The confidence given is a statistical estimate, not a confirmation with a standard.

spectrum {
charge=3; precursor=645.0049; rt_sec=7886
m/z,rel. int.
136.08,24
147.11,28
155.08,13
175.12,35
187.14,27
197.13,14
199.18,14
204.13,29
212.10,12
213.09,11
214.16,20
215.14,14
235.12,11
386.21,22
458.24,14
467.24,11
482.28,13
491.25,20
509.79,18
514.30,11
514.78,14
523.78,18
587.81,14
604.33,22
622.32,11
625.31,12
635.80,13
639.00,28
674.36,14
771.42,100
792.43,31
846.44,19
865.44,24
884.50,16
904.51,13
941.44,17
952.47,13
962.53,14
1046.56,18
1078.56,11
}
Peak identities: 147.11 [y(1)+], 204.13 [y(2)+], 491.25 [y(5)+], 604.33 [y(6)+], 865.44 [y(8)+], 1078.56 [y(10)+], 846.44 [y(15)++], 952.47 [b(8)-NH3+], 214.16 [a(2)+], 639.00 [prec-H2O+++]
Assignment: QLLDEKQNVNFLTADGK (prob. 90%)
Modifications: none; Matched intensity: 27%; Backbone bonds with an ion: 7 of 16; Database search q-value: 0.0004; Protein: Endoplasmic reticulum protein 44, isoform A (ERp44, Q95TL8); Species: Drosophila melanogaster; Order not shown by the fragments: Q1-L2, L3-Q7, N8-V9, N10-F11, T13-D15

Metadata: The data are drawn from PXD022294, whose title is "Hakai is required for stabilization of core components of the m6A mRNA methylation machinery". Sampled organism(s): Drosophila melanogaster. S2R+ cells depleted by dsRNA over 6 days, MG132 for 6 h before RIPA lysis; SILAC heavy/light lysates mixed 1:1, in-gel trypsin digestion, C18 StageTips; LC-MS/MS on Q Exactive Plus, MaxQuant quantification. Experimental condition: strain: S2R+; material: cells; genotype: control knockdown (lacZ dsRNA). The protease used was trypsin. MS/MS on Q Exactive Plus, fragmentation by HCD.